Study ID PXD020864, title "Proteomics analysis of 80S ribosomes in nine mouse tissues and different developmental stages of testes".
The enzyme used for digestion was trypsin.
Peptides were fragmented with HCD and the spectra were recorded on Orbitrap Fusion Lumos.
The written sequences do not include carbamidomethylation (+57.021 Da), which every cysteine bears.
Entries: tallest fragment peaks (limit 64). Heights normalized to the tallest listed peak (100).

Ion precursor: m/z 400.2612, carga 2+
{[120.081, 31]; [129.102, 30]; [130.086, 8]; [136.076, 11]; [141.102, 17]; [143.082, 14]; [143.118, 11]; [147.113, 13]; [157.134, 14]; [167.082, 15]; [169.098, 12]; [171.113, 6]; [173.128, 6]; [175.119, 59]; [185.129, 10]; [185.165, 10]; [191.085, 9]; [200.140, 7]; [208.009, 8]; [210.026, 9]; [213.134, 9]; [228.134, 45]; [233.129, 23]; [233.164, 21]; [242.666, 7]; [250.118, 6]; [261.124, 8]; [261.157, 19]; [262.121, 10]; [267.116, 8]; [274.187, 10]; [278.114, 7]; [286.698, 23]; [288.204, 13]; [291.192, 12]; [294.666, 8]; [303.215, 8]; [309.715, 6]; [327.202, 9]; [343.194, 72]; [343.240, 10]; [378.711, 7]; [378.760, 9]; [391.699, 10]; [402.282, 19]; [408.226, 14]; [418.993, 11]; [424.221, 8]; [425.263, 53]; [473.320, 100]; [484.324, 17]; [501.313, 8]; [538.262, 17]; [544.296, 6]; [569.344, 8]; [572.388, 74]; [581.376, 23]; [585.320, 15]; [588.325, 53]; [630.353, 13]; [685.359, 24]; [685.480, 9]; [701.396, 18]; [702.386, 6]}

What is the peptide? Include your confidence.
(carb)-ALVAVKR (85%); alternatively other (15%)

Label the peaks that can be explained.
y4 at 473.320, y5 at 572.388, y1 at 175.119, b2 at 228.134, y5(2+) at 286.698, y3 at 402.282, y6(2+) at 343.240, b3 at 327.202, y2 at 303.215, a2 at 200.140

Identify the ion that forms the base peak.
The ion y4 accounts for m/z 473.320: the last 4 residues (AVKR), charge 1+.

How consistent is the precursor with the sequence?
The theoretical m/z is 400.2611, which gives an error of +0.3 ppm.